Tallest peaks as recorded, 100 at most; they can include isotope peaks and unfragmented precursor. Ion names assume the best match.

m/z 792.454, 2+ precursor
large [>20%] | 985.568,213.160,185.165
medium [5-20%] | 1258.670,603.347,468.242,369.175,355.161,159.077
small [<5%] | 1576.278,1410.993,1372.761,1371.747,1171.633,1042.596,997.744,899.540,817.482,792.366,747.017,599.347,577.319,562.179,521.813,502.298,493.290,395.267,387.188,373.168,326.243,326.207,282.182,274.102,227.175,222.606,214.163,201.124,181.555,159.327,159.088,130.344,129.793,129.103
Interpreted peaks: 129.103 -> y1-18, 185.165 -> a2, 201.124 -> int. LS, 213.160 -> b2, 214.163 -> b2 13C, 227.175 -> int. IL, 274.102 -> int. SE[Carbamidomethyl], 326.243 -> b3, 355.161 -> int. E[Carbamidomethyl]PA, 369.175 -> int. LSE[Carbamidomethyl]-18, 387.188 -> int. LSE[Carbamidomethyl], 395.267 -> b4-18, 493.290 -> y10(2+), 502.298 -> y5, 577.319 -> y11-18(2+), 599.347 -> b5, 603.347 -> y6, 817.482 -> y8, 985.568 -> y10, 1171.633 -> y11, 1258.670 -> y12, 1371.747 -> y13, 1372.761 -> y13 13C
Proposed sequence: VILSE[Carbamidomethyl]PATITNAAVK (fairly confident)
PTMs: carbamidomethylation on E5; Matched intensity: 82%; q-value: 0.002; Observed mass: 1582.893 Da; Residues whose order the peaks leave open: V1-I2, P6-A7, T8-I9, N11-K15

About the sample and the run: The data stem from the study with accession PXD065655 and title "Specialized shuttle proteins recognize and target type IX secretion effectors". Organism(s): Flavobacterium johnsoniae. The sample: strain: CJ1827 (streptomycin-resistant derivative of ATCC 17061); material: cell lysate; medium: Casitone Yeast Extract (CYE); extract: anti-GFP co-immunoprecipitation after DSSO cross-linking. The sample was digested using trypsin. Acquisition was done on Q Exactive Plus. Processing: isotope clusters collapsed and converted to charge 1; other peaks left as measured.